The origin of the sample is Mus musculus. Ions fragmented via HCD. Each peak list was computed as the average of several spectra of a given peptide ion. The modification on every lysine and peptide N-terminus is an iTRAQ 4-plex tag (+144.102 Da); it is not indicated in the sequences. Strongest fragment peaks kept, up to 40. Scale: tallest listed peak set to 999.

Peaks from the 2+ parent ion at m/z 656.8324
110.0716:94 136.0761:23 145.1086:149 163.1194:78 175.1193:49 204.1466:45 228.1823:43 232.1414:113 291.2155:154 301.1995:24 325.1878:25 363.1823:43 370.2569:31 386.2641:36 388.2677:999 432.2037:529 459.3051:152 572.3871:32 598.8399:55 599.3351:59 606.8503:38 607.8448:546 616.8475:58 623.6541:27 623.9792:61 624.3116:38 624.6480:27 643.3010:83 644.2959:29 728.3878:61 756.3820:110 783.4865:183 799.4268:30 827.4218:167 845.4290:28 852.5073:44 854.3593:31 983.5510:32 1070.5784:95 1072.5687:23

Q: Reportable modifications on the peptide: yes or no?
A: Yes. To be listed: phosphorylation on S3.

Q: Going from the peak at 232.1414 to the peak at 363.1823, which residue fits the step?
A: Delta = 131.0409; match: methionine (M) (residue mass 131.0405).

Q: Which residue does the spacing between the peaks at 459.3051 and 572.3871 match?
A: With a residue mass of 113.0841, leucine or isoleucine (L/I) matches the gap of 113.0820.

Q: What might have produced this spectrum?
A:
1. SMS[+79.9663]PNLAPK 99%

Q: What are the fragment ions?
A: 145.1086 [tag ion]; 204.1466 [a(1)]; 232.1414 [b(1)]; 291.2155 [y(1)]; 325.1878 [internal-PNL]; 363.1823 [b(2)]; 370.2569 [y(2)-H2O]; 388.2677 [y(2)]; 432.2037 [b(3)-H3PO4]; 459.3051 [y(3)]; 572.3871 [y(4)]; 607.8448 [prec-H3PO4++]; 643.3010 [b(5)-H3PO4]; 644.2959 [b(5)-H3PO4 13C]; 756.3820 [b(6)-H3PO4]; 783.4865 [y(6)]; 827.4218 [b(7)-H3PO4]; 852.5073 [y(7)-H3PO4]; 854.3593 [b(6)]; 983.5510 [y(8)-H3PO4]